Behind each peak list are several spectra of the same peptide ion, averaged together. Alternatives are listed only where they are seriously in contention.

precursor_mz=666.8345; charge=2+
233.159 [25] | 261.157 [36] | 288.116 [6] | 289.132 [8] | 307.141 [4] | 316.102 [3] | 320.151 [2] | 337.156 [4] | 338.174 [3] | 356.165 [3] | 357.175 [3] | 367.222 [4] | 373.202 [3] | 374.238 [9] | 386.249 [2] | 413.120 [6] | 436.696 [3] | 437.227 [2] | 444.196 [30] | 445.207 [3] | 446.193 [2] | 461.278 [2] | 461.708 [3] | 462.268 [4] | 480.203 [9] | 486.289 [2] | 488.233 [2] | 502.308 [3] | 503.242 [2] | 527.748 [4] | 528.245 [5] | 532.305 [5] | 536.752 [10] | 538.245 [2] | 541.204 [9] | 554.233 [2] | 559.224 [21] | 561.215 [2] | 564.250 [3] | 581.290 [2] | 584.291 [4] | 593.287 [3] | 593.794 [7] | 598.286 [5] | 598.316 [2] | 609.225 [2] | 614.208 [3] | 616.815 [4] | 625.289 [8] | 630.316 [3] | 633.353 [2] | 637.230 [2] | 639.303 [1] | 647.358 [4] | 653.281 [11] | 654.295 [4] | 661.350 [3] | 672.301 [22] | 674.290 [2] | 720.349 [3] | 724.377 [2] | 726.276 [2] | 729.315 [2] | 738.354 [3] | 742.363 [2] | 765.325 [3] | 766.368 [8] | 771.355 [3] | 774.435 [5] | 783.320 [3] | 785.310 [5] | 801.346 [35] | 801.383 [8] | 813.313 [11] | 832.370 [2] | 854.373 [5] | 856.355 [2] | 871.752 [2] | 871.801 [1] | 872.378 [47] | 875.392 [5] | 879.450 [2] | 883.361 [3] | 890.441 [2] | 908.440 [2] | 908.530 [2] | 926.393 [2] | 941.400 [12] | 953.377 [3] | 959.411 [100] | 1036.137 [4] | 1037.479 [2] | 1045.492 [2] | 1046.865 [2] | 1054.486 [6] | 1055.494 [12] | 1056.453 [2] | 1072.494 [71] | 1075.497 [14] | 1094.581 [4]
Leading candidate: FLLSAEIDHC(cam)K
Estimated confidence: secure, 99%
Mods: carbamidomethylation on C10 | Formula: C59H93N15O18S | Intensity explained: 69% | Cleavages seen: 9 of 10 | Residues whose order the peaks leave open: C10-K11
Interpreted peaks:
307.141,y2
444.196,y3
559.224,y4
672.301,y5
801.346,y6
872.378,y7
436.696,y7 2+
959.411,y8
480.203,y8 2+
1072.494,y9
536.752,y9 2+
593.287,y10 2+
261.157,b2
374.238,b3
461.278,b4
532.305,b5
661.350,b6
774.435,b7
289.132,y2-H2O
541.204,y4-H2O
654.295,y5-H2O
783.320,y6-H2O
854.373,y7-H2O
941.400,y8-H2O
1054.486,y9-H2O
527.748,y9-H2O 2+
528.245,y9-NH3 2+
584.291,y10-H2O 2+
233.159,a2
633.353,a6
288.116,int. SAE
413.120,int. DHC(cam)
445.207,y3 isotope

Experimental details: Sample organism: Zea mays. The method of fragmentation was CID.